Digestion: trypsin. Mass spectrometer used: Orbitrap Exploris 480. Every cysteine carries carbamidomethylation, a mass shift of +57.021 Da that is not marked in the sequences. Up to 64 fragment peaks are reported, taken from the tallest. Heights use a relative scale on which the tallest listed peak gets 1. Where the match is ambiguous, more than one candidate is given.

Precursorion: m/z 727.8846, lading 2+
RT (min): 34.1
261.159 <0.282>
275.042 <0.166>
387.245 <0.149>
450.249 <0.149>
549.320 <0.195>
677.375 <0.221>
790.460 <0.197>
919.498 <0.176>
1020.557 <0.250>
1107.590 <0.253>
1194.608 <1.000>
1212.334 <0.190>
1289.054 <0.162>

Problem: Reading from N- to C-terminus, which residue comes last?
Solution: The residue is arginine (R).

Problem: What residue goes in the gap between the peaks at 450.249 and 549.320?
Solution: The peaks are 99.071 apart, matching valine (V) with residue mass 99.068.

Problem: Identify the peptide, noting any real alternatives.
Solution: FLSSTELQVAFGR 0.99

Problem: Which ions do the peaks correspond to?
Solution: 261.159: b2, 450.249: y4, 549.320: y5, 677.375: y6, 790.460: y7, 919.498: y8, 1020.557: y9, 1107.590: y10, 1194.608: y11

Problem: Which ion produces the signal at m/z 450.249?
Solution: The peak at m/z 450.249 is the ion y4, which here means the last 4 residues (AFGR), charge 1+.